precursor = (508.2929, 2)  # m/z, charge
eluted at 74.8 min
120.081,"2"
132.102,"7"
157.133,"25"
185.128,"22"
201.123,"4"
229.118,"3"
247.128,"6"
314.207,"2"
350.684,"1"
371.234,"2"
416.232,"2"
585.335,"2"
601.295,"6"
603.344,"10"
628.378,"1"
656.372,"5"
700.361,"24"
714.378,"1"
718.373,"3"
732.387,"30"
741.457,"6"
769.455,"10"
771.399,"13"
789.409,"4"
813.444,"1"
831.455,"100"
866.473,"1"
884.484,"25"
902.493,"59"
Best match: LAVERSLDL
Assignment confidence: 99%
Molecular formula: C44H78N12O15; Calculated mass: 1014.5710 Da; Mass error: +0.3 ppm; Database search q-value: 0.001; Protein: 3-ketoacyl-CoA thiolase, mitochondrial (ACAA2, P42765); Location: 328-336; Protein's organism: Homo sapiens; Precursor neutral mass: 1014.571 Da
Peak assignments:
120.081,"2" <?>
132.102,"7" <y1>
157.133,"25" <a2>
185.128,"22" <b2>
201.123,"4" <internal SL>
229.118,"3" <y2-H2O>
247.128,"6" <y2>
314.207,"2" <?>
350.684,"1" <?>
371.234,"2" <?>
416.232,"2" <y7²⁺>
585.335,"2" <y5-H2O>
601.295,"6" <?>
603.344,"10" <y5>
628.378,"1" <a6>
656.372,"5" <b6>
700.361,"24" <?>
714.378,"1" <y6-H2O>
718.373,"3" <?>
732.387,"30" <y6>
741.457,"6" <a7>
769.455,"10" <b7>
771.399,"13" <?>
789.409,"4" <?>
813.444,"1" <y7-H2O>
831.455,"100" <y7>
866.473,"1" <b8-H2O>
884.484,"25" <b8>
902.493,"59" <y8>

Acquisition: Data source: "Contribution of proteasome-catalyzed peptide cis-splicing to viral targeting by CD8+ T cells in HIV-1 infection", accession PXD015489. Sampled organism(s): Homo sapiens. The sample: strain: CD4.221 HLA-C*03:03 transfectant; material: B cell line cells; treatment: HIV-1 NL4-3 infection; extract: HLA class I-bound peptides (W6/32 immunoprecipitation). Keep in mind that nobody digested this sample with a protease before measuring it. Measurements were performed with Orbitrap Fusion Lumos as the instrument.